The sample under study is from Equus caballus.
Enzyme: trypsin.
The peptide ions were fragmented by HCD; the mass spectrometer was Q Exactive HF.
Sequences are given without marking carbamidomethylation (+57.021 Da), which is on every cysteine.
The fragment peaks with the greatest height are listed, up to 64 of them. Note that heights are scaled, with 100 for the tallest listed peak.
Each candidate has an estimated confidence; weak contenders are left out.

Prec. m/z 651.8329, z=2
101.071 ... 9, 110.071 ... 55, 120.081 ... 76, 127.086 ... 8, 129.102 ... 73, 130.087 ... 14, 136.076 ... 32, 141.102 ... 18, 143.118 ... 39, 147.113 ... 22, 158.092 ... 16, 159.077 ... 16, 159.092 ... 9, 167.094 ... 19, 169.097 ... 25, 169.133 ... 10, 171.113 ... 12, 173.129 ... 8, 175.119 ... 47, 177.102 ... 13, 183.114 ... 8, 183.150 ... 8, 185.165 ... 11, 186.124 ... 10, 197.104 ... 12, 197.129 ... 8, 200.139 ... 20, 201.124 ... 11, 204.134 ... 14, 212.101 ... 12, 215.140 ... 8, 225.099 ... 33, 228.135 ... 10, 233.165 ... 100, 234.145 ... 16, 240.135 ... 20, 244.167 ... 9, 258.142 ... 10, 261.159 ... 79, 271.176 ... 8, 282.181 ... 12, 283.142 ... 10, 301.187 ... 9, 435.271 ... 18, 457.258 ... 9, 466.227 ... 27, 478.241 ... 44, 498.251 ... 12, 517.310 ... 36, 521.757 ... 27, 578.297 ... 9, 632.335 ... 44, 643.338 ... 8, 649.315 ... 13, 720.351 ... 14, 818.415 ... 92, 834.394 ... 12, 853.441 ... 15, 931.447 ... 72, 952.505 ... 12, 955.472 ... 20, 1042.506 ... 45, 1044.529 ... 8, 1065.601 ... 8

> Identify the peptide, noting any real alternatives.
  FLSHWDQLTR, probability 99%

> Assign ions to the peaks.
101.07 is Imm-Q | 110.07 is Imm-H | 120.08 is Imm-F | 158.09 is y1-NH3 | 159.09 is Imm-W | 173.13 is internal-LS-CO | 175.12 is y1 | 183.11 is internal-LS-H2O | 197.10 is internal-SH-CO | 197.13 is internal-LT-H2O | 201.12 is internal-LS | 215.14 is internal-LT | 225.10 is internal-SH | 233.17 is a2 | 261.16 is b2 | 478.24 is y7²⁺ | 517.31 is y4 | 521.76 is y8²⁺ | 578.30 is y9²⁺ | 632.34 is y5 | 818.42 is y6 | 955.47 is y7 | 1042.51 is y8

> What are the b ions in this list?
b2.

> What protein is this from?
Enoyl-CoA hydratase, mitochondrial (ECHS1, A0A9L0TSX4), residues 116 to 125.

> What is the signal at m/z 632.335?
Peak m/z 632.335 -> y5: the last 5 residues (DQLTR), charge 1+.